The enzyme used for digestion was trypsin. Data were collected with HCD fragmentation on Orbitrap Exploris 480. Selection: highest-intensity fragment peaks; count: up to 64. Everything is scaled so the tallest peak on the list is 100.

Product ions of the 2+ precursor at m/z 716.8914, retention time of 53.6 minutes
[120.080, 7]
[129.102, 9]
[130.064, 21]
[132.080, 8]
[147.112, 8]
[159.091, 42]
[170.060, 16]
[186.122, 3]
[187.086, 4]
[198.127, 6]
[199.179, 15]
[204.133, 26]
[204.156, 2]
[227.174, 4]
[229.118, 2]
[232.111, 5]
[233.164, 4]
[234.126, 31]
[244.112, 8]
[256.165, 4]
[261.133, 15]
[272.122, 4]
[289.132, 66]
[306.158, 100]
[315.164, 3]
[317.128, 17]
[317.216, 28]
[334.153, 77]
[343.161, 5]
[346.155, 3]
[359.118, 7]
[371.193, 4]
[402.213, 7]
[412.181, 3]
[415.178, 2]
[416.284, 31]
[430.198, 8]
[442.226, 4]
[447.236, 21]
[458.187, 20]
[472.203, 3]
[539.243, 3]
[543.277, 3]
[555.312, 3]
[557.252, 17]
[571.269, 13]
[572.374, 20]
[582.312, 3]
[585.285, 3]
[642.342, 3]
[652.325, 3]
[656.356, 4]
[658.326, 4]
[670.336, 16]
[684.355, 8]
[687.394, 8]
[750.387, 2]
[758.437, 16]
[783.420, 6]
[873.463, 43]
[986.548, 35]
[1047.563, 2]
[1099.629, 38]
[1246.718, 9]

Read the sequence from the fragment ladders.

The precursor has m/z 716.8914 and charge 2+, which gives a neutral mass of 1431.768 Da.

Reading the y ions from the C-terminus, with water plus a proton (19.018) as the start:
y1 147.112: +128.094 = K
y2 204.133: +57.021 = G
y3 317.216: +113.083 = L/I
y4 416.284: +99.068 = V
y 572.374: +156.090 = a gap, perhaps R, or G + V
y 687.394: +115.020 = D
y 758.437: +71.043 = A
y 873.463: +115.026 = D
y 986.548: +113.085 = L/I
y 1099.629: +113.081 = L/I
Going from the last y ion to the whole peptide (MH+): 333.15 = a gap, perhaps F + W

With a proton (1.007) as the starting point, the b ladder from the N-terminus reads:
b2 334.153: +333.146 = a gap, perhaps F + W
b3 447.236: +113.083 = L/I

So far the sequence reads [gap 333.146]LLDAD[gap 156.090]VLGK, with masses in place of the unread parts. L = Leu or Ile.

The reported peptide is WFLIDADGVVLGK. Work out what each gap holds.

The gap of 333.146 is WF, calculated 333.148.
The gap of 156.090 is GV, calculated 156.090.
Total: 1431.776 Da calculated, 1431.768 Da from the precursor.

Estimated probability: 99%
Interpreted peaks:
a2	306.158
b2	334.153
y9	873.463
imm(W)	159.091
y11	1099.629
y10	986.548
y4	416.284
y3	317.216
y2	204.133
b3	447.236
y6	572.374
y8	758.437
internal-LI-CO	199.179
y1-H2O	129.102
y7	687.394
y1	147.112
internal-DADG	359.118
imm(F)	120.080
internal-ADGV	343.161
internal-GVV	256.165
internal-DGVV	371.193
internal-LI	227.174
internal-DGV	272.122
y2-H2O	186.122
internal-IDAD	415.178
internal-ID	229.118